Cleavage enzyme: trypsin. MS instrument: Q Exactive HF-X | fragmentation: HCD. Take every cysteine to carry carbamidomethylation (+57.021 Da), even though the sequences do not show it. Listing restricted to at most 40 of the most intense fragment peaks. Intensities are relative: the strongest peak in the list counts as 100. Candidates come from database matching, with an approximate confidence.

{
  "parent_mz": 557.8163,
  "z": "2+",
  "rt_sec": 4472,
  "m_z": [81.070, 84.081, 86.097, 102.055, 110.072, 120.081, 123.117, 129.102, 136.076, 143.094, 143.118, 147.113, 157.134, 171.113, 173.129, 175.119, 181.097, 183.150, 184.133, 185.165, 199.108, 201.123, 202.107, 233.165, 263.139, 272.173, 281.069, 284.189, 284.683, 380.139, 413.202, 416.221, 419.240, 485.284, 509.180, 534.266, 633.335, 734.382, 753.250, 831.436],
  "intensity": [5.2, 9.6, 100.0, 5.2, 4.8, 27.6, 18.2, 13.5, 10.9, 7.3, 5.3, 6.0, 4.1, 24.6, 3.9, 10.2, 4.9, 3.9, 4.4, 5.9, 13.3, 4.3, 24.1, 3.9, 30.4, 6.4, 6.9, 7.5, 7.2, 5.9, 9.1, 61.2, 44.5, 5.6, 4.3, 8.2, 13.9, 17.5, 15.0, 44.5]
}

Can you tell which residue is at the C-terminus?
That is arginine (R).

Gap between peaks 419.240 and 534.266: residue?
The gap equals 115.026 and corresponds to aspartate (D), which has a residue mass of 115.027.

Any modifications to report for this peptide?
No reportable modification.

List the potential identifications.
LGLPTVDPFR
Confidence: very high, 99%
Other candidates: none

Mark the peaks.
86.10: imm. L/I, 416.22: y7²⁺, 419.24: y3, 831.44: y7, 120.08: imm. F, 171.11: b2, 734.38: y6, 633.34: y5, 199.11: internal-PT, 175.12: y1, 413.20: internal-PTVD, 534.27: y4, 143.12: a2, 181.10: internal-PT-H2O, 201.12: internal-TV, 173.13: internal-TV-CO

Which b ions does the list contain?
b2.

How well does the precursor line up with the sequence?
Error -0.2 ppm vs. calculated m/z 557.8164.

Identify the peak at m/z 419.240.
That peak, m/z 419.240, is y3: the last 3 residues (PFR), charge 1+.

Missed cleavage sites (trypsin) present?
None.